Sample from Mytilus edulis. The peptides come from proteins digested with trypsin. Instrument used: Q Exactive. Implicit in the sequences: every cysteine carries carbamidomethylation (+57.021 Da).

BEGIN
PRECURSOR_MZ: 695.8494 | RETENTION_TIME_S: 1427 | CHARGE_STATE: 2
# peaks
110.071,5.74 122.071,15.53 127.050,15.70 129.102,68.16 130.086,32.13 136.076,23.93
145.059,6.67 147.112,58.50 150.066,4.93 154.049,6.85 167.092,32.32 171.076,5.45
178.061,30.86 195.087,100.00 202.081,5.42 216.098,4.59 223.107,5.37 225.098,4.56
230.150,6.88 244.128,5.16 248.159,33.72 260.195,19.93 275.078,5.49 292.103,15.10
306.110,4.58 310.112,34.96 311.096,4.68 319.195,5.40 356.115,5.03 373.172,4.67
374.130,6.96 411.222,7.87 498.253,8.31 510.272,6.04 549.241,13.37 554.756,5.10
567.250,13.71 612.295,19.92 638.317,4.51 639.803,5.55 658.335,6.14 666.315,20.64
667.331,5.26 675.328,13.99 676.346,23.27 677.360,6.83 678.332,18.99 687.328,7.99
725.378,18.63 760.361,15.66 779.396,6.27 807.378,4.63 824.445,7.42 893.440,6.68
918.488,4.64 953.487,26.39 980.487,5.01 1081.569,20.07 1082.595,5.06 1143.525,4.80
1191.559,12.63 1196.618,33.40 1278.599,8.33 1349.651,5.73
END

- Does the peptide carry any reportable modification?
  No reportable modification.

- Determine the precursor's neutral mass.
  By the relation M = (m/z − 1.00728) × 2, M is 1389.684 Da.

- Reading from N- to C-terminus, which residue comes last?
  Lysine (K).

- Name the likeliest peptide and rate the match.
  * GHDKEVLNSYTK [0.99]

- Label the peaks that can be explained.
  147.112 y1
248.159 y2
411.222 y3
498.253 y4
612.295 y5
725.378 y6
824.445 y7
953.487 y8
1081.569 y9
1196.618 y10
667.331 y11²⁺
195.087 b2
310.112 b3
567.250 b5
666.315 b6
779.396 b7
893.440 b8
980.487 b9
1143.525 b10
129.102 y1-H2O
130.086 y1-NH3
230.150 y2-H2O
658.335 y11-H2O²⁺
292.103 b3-H2O
549.241 b5-H2O
167.092 a2
687.328 prec-NH3²⁺
202.081 int(NS)
244.128 int(DK)
373.172 int(DKE)
110.071 immonium H
136.076 immonium Y

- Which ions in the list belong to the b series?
  b2, b3, b5, b6, b7, b8, b9 and b10.

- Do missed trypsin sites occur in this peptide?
  After K4; 1 in total.

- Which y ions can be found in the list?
  y1, y2, y3, y4, y5, y6, y7, y8, y9, y10 and y11.

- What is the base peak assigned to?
  The ion b2 gives the peak at m/z 195.087; it corresponds to the first 2 residues (GH), charge 1+.